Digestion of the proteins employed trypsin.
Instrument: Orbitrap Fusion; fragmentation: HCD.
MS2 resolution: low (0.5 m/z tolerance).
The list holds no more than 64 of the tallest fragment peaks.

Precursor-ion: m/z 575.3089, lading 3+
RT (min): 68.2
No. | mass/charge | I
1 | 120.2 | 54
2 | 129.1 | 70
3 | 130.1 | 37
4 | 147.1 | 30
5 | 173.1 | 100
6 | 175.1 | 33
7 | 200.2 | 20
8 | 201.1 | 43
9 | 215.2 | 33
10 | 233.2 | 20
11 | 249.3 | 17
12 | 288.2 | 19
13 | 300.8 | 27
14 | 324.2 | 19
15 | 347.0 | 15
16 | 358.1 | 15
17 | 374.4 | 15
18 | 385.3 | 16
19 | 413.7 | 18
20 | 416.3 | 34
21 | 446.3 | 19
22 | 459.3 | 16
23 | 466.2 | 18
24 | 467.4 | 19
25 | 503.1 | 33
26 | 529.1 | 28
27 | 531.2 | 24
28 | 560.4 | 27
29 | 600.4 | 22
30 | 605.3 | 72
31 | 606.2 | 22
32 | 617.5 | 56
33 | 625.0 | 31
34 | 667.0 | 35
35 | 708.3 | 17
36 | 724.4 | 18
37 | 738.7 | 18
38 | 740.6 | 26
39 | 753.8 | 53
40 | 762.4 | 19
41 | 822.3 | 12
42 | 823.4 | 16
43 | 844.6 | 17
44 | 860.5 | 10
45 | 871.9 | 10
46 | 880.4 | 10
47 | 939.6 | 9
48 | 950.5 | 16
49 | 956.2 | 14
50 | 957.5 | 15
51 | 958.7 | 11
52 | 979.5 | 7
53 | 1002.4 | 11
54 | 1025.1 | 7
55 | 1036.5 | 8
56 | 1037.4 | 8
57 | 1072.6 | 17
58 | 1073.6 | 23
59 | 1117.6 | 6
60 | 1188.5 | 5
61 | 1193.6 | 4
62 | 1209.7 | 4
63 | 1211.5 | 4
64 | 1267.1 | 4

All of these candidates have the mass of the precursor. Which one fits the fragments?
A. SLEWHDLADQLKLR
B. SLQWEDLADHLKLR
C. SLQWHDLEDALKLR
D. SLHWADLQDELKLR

Answer: C

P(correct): 0.99
Labelled peaks: 173.1 -> a2, 605.3 -> y10^2+, 201.1 -> b2, 416.3 -> y3, 175.1 -> y1, 300.8 -> y5^2+, 600.4 -> y5, 288.2 -> y2, 762.4 -> y12^2+, 413.7 -> y7-H2O^2+, 466.2 -> y11^3+, 844.6 -> y7, 1072.6 -> y9, 957.5 -> y8, 358.1 -> y6^2+ or y9^3+, 880.4 -> b7, 1209.7 -> y10